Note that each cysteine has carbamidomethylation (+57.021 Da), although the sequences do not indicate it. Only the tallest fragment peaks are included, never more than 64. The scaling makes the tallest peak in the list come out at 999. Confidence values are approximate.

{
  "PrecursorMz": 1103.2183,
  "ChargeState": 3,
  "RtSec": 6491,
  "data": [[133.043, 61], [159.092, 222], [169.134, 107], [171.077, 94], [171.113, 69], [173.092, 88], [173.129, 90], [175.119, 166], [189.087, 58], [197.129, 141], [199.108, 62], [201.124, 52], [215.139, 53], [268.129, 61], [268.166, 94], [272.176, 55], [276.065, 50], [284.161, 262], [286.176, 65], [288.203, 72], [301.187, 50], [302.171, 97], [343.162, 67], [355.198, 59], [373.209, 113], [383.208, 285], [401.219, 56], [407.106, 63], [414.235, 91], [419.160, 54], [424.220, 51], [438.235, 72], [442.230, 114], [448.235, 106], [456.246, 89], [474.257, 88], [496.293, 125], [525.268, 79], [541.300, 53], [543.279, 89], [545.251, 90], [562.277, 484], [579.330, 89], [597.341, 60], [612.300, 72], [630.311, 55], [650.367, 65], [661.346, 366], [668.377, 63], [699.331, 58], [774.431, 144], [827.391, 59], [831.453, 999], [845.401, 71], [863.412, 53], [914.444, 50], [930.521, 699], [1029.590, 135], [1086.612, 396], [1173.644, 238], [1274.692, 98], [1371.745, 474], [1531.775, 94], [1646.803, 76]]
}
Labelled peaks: 175.119 = y_1 +R; 288.203 = y_2 +L; 448.235 = y_3 +C; 562.277 = y_4 +N; 661.346 = y_5 +V; 774.431 = y_6 +L; 831.453 = y_7 +G; 930.521 = y_8 +V; 1029.590 = y_9 +V; 1086.612 = y_10 +G; 1173.644 = y_11 +S; 1274.692 = y_12 +T; 1371.745 = y_13 +P; 1531.775 = y_14 +C; 1646.803 = y_15 +D; 189.087 = b_2 +ST; 302.171 = b_3 +L; 373.209 = b_4 +A; 474.257 = b_5 +T; 863.412 = b_9; 545.251 = y_4-NH3; 171.077 = b_2-H2O; 284.161 = b_3-H2O; 355.198 = b_4-H2O; 456.246 = b_5-H2O; 543.279 = b_6-H2O; 630.311 = b_7-H2O; 845.401 = b_9-H2O; 169.134 = internal PV-CO; 171.113 = internal GL; 173.092 = internal AT; 197.129 = internal PV; 199.108 = internal PT; 215.139 = internal TL; 268.166 = internal TLA-H2O; 276.065 = internal DC; 286.176 = internal TLA; 343.162 = internal PTSG; 383.208 = internal PVW; 401.219 = internal WLT; 407.106 = internal MDC; 419.160 = internal TAMD; 442.230 = internal PTSGV; 496.293 = internal PVWL; 541.300 = internal PTSGVV; 597.341 = internal PVWLT; 668.377 = internal PVWLTA; 133.043 = immonium C(cam); 159.092 = immonium W
Ranking:
1. STLATSSSQPVWLTAMDCPTSGVVGLVNCLR 99%
Formula: C140H231N39O47S3; Calculated monoisotopic mass: 3306.6047 Da; Mass error: +8.6 ppm; Explained intensity: 89%; Bonds covered: 20 of 30; Protein: Fatty acid synthase (Fasn, P19096); Residues: 1424-1454

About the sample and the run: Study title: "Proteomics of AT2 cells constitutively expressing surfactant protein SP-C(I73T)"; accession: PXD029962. The sample under study is from Mus musculus. Proteins were subjected to digestion with trypsin. Measured on Q Exactive HF (HCD).